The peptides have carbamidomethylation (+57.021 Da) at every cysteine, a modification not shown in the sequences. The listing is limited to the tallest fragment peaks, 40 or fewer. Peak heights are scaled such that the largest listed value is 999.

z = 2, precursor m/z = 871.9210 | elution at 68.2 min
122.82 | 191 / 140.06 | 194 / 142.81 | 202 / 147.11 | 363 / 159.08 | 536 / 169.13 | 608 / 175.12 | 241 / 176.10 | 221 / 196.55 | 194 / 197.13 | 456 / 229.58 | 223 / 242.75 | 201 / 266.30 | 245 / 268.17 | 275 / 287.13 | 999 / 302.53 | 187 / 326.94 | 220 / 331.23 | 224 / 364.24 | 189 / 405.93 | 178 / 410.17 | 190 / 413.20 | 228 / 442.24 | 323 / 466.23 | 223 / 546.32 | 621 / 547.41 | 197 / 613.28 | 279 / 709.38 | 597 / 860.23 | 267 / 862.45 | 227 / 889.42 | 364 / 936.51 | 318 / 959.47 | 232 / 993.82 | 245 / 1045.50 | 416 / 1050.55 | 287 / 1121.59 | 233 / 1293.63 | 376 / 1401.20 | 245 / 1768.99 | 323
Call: TGQYGDANNLYSQAIK
Conf.: 99%
Not ruled out: nothing close
Elemental formula: C75H115N21O27
Calculated monoisotopic mass: 1741.8271 Da
Explained intensity: 37%
Measured neutral mass: 1741.827 Da
Order not shown by the fragments: T1-G2, G5-D6, N9-L10, S12-Q13, A14-I15
Fragment matches: y_1 (147.11), y_3 (331.23), y_5 (546.32), y_6 (709.38), y_8 (936.51), y_9 (1050.55), y_10 (1121.59), y_12 (1293.63), b_2 (159.08), b_3 (287.13)

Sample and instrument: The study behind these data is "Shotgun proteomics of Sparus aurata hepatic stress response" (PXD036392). Organism of origin: Sparus aurata. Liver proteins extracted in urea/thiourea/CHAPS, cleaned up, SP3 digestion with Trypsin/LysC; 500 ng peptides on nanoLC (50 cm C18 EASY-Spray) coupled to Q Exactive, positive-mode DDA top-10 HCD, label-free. The sample: material: liver; trial: hypoxia; time: 48 h. Protease: trypsin. MS instrument: Q Exactive.